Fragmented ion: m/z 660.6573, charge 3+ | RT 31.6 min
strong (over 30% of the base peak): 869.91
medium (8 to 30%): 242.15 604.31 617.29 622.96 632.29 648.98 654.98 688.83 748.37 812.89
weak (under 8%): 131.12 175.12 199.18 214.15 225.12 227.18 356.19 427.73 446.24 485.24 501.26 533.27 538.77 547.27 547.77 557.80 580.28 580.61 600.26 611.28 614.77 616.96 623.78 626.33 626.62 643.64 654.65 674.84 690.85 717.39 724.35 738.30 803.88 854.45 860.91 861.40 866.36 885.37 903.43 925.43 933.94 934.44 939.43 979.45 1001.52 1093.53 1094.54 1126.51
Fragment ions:
* 175.12 = y1
* 446.24 = y4
* 533.27 = y5
* 604.31 = y6
* 717.39 = y7
* 854.45 = y8
* 427.73 = y8²⁺
* 1001.52 = y9
* 501.26 = y9²⁺
* 557.80 = y10²⁺
* 626.33 = y11²⁺
* 690.85 = y12²⁺
* 748.37 = y13²⁺
* 812.89 = y14²⁺
* 869.91 = y15²⁺
* 580.28 = y15³⁺
* 933.94 = y16²⁺
* 622.96 = y16³⁺
* 242.15 = b2
* 356.19 = b3
* 485.24 = b4
* 600.26 = b5
* 866.36 = b7
* 979.45 = b8
* 1126.51 = b9
* 632.29 = b10²⁺
* 688.83 = b11²⁺
* 724.35 = b12²⁺
* 903.43 = b16²⁺
* 803.88 = y14-H2O²⁺
* 860.91 = y15-H2O²⁺
* 861.40 = y15-NH3²⁺
* 925.43 = y16-NH3²⁺
* 225.12 = b2-NH3
* 623.78 = b10-NH3²⁺
* 214.15 = a2
* 654.65 = parent-H2O³⁺
* 654.98 = parent-NH3³⁺
* 580.61 = y15³⁺ isotope
* 934.44 = y16²⁺ isotope
Match: LQNEDEHIFHIASAAER
ID confidence: firm
Modified residues: none; Molecular formula: C85H130N26O29; Explained intensity: 78%; Bond coverage: 14 of 16; Observed mass: 1978.950 Da

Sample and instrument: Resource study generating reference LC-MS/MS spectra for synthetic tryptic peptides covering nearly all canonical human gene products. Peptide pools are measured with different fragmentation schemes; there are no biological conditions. Conditions of this sample: run type: standard. Fragmentation used: HCD. Material: synthetic peptides.